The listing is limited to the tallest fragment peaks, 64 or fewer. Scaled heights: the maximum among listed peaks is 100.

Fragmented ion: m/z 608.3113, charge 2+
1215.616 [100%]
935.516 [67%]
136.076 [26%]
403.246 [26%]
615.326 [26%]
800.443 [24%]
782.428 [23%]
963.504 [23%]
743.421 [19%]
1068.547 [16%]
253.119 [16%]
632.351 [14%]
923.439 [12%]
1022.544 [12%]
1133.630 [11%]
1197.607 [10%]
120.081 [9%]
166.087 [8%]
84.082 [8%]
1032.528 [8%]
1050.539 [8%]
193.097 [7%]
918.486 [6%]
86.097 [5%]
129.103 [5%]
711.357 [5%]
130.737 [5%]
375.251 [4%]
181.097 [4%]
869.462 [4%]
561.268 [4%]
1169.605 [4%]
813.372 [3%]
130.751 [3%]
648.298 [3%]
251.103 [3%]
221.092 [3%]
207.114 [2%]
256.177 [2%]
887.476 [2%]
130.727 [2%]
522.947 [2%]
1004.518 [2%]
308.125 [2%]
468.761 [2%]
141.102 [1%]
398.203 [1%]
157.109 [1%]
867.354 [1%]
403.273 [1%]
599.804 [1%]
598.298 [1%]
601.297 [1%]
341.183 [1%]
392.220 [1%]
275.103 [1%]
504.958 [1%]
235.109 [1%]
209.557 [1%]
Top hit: RVFPDKGYSF
Est. probability: 99%
Molecular formula: C58H82N14O15; Backbone bonds with an ion: 7 of 9; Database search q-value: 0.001; Organism: Homo sapiens; Order not shown by the fragments: R1-V2, P4-D5
What each peak is:
1215.616 [100%] <prec>
935.516 [67%] <a8>
136.076 [26%] <imm(Y)>
403.246 [26%] <b3>
615.326 [26%] <b5>
800.443 [24%] <b7>
782.428 [23%] <b7-H2O>
963.504 [23%] <b8>
743.421 [19%] <b6>
1068.547 [16%] <none>
253.119 [16%] <y2>
632.351 [14%] <none>
923.439 [12%] <none>
1022.544 [12%] <a9>
1133.630 [11%] <none>
1197.607 [10%] <none>
120.081 [9%] <imm(F)>
166.087 [8%] <y1>
84.082 [8%] <imm(K-NH3)>
1032.528 [8%] <b9-H2O>
1050.539 [8%] <b9>
193.097 [7%] <int(GY-CO)>
918.486 [6%] <none>
86.097 [5%] <none>
129.103 [5%] <none>
711.357 [5%] <none>
130.737 [5%] <none>
375.251 [4%] <a3>
181.097 [4%] <none>
869.462 [4%] <none>
561.268 [4%] <int(PDKGY)>
1169.605 [4%] <none>
813.372 [3%] <y7>
130.751 [3%] <none>
648.298 [3%] <int(PDKGYS)>
251.103 [3%] <int(YS)>
221.092 [3%] <int(GY)>
207.114 [2%] <none>
256.177 [2%] <b2>
887.476 [2%] <none>
130.727 [2%] <none>
522.947 [2%] <none>
1004.518 [2%] <none>
308.125 [2%] <int(GYS)>
468.761 [2%] <none>
141.102 [1%] <none>
398.203 [1%] <int(PDKG)>
157.109 [1%] <none>
867.354 [1%] <none>
403.273 [1%] <none>
599.804 [1%] <prec-NH3^2>
598.298 [1%] <b5-NH3>
601.297 [1%] <y5>
341.183 [1%] <int(PDK)>
392.220 [1%] <none>
275.103 [1%] <none>
504.958 [1%] <none>
235.109 [1%] <y2-H2O>
209.557 [1%] <none>

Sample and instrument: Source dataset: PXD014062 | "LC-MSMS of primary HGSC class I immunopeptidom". Organism: Homo sapiens. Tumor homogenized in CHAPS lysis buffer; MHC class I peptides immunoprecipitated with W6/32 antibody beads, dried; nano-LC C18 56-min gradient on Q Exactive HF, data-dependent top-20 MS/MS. Recorded for this sample: material: ovarian tumor tissue; clinical group: high-grade serous ovarian carcinoma; extract: MHC class I immunoprecipitated peptides (W6/32). No digest: the peptides were measured without adding a protease. The measurements were made on Q Exactive HF.